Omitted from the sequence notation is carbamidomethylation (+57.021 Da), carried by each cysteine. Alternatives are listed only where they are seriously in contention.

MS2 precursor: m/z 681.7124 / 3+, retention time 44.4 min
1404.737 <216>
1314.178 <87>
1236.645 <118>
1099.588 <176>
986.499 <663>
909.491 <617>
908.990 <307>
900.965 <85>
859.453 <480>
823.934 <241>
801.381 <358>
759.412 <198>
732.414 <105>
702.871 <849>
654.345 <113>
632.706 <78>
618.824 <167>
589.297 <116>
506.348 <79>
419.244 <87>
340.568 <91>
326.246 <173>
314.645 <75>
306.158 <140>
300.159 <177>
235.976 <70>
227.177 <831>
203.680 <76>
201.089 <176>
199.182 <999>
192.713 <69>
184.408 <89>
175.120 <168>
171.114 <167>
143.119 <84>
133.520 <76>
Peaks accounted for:
175.120 → y1
589.297 → y5
801.381 → y7
986.499 → y9
1099.588 → y10
1236.645 → y11
618.824 → y11^2
654.345 → y12^2
1404.737 → y13
702.871 → y13^2
759.412 → y14^2
823.934 → y15^2
859.453 → y16^2
908.990 → y17^2
227.177 → b2
326.246 → b3
199.182 → a2
143.119 → internal VA-CO
171.114 → internal VA
201.089 → internal AE
300.159 → internal VAE
306.158 → internal PAH
419.244 → internal LPAH
909.491 → y17^2 isotope
Best hit: LLVAELPAHIGKPDEAVDR (near certain, 99%)
Chemical formula: C91H151N25O28
Precursor mass error: -0.3 ppm
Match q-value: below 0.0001
Source protein: Trafficking protein particle complex subunit 12 (LOC113494391, A0A7E5VJN8)
Protein's organism: Trichoplusia ni
Observed mass: 2042.115 Da

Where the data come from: Organism(s): Trichoplusia ni. The sample: strain: High Five cells; material: purified recombinant human UBR4/KCMF1/CALM1 complex with copurified insect proteins; extract: HisTrap affinity and size-exclusion purification. Digestion of the proteins employed trypsin. Acquisition: HCD on Orbitrap Exploris 480.